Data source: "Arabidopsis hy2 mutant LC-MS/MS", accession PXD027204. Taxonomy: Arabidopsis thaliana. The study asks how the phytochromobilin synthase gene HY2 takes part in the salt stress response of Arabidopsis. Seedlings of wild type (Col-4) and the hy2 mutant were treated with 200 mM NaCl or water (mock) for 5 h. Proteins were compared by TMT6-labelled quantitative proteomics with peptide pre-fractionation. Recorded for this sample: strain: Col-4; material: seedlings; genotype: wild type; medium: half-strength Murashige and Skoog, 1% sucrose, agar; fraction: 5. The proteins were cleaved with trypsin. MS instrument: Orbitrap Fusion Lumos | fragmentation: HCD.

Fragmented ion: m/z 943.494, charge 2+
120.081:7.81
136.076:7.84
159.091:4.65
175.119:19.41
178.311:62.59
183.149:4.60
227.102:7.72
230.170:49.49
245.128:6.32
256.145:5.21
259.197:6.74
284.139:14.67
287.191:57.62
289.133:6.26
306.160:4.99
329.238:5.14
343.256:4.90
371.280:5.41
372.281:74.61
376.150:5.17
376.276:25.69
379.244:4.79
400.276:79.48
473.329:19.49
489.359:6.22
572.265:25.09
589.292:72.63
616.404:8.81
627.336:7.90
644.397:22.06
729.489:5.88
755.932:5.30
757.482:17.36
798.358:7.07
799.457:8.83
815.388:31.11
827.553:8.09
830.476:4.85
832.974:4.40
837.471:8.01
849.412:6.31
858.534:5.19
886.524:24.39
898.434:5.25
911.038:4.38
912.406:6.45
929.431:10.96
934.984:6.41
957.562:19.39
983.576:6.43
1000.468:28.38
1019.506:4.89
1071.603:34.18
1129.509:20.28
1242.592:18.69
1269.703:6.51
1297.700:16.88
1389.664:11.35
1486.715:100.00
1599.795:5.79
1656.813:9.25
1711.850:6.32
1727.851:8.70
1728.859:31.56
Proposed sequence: (+229.16)-GLPFLEANPEPWMR
Probability: 99%
Theoretical neutral mass: 1884.9759 Da
Intensity explained: 75%
Bond coverage: 11 of 13
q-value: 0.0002
Residues whose order the peaks leave open: P9-E10, P11-W12
Identified fragments:
y1: 175.119
y2: 306.160
y4: 589.292
y6: 815.388
y7: 929.431
y8: 1000.468
y9: 1129.509
y10: 1242.592
y11: 1389.664
y12: 1486.715
y13: 1599.795
b1: 287.191
b2: 400.276
b4: 644.397
b5: 757.482
b6: 886.524
b7: 957.562
b8: 1071.603
b10: 1297.700
y2-NH3: 289.133
y4-NH3: 572.265
y6-NH3: 798.358
y7-NH3: 912.406
a1: 259.197
a2: 372.281
a4: 616.404
a5: 729.489
a6: 858.534
a10: 1269.703
precursor-NH3^2: 934.984
internal PE: 227.102
internal PF: 245.128
internal PW-CO: 256.145
internal PW: 284.139
imm(F): 120.081
imm(W): 159.091
cleaved tag: 230.170